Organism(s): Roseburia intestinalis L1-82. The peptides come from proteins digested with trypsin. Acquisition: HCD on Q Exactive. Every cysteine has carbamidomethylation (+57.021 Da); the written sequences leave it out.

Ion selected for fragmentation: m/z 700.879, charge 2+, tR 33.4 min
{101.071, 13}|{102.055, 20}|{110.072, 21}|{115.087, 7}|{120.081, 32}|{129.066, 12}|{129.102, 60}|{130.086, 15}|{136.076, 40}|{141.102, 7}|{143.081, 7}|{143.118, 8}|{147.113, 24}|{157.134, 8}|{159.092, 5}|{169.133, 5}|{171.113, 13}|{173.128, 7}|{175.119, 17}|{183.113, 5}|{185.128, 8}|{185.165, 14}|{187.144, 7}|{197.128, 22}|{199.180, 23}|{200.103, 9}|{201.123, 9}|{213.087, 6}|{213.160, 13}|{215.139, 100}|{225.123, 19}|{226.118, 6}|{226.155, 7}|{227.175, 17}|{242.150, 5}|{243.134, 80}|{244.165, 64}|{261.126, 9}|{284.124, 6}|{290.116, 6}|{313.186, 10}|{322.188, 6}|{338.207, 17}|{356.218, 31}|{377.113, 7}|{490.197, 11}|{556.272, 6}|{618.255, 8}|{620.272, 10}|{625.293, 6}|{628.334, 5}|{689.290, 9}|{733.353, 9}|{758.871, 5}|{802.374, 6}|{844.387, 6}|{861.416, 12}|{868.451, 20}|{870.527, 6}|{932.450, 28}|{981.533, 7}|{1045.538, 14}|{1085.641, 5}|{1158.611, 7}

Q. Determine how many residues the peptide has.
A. Its length is 12 residues.

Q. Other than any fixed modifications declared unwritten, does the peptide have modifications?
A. Yes, the peptide has oxidation on M8.

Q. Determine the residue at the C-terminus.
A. Lysine, symbol K.

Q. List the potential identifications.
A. EILLAQIM(+15.99)NDPK (confidence 0.99)

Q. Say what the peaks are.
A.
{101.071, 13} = immonium Q|{102.055, 20} = a1|{110.072, 21} = unknown|{115.087, 7} = unknown|{120.081, 32} = unknown|{129.066, 12} = unknown|{129.102, 60} = y1-H2O|{130.086, 15} = y1-NH3|{136.076, 40} = unknown|{141.102, 7} = unknown|{143.081, 7} = unknown|{143.118, 8} = unknown|{147.113, 24} = y1|{157.134, 8} = int(LA-CO)|{159.092, 5} = unknown|{169.133, 5} = unknown|{171.113, 13} = unknown|{173.128, 7} = unknown|{175.119, 17} = unknown|{183.113, 5} = unknown|{185.128, 8} = int(LA)|{185.165, 14} = unknown|{187.144, 7} = unknown|{197.128, 22} = unknown|{199.180, 23} = int(IL-CO)|{200.103, 9} = int(AQ)|{201.123, 9} = unknown|{213.087, 6} = int(DP)|{213.160, 13} = unknown|{215.139, 100} = a2|{225.123, 19} = b2-H2O|{226.118, 6} = unknown|{226.155, 7} = y2-H2O|{227.175, 17} = int(IL)|{242.150, 5} = int(QI)|{243.134, 80} = b2|{244.165, 64} = y2|{261.126, 9} = int(IM(+15.99))|{284.124, 6} = unknown|{290.116, 6} = unknown|{313.186, 10} = int(LAQ)|{322.188, 6} = unknown|{338.207, 17} = b3-H2O|{356.218, 31} = b3|{377.113, 7} = int(M(+15.99)ND)|{490.197, 11} = int(IM(+15.99)ND)|{556.272, 6} = y5-CH4SO|{618.255, 8} = unknown|{620.272, 10} = y5|{625.293, 6} = unknown|{628.334, 5} = unknown|{689.290, 9} = unknown|{733.353, 9} = y6|{758.871, 5} = unknown|{802.374, 6} = unknown|{844.387, 6} = y7-NH3|{861.416, 12} = y7|{868.451, 20} = y8-CH4SO|{870.527, 6} = unknown|{932.450, 28} = y8|{981.533, 7} = y9-CH4SO|{1045.538, 14} = y9|{1085.641, 5} = unknown|{1158.611, 7} = y10

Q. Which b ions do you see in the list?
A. b2 and b3.

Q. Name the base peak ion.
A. You are looking at a2 at m/z 215.139, which corresponds to the first 2 residues (EI), charge 1+, minus CO.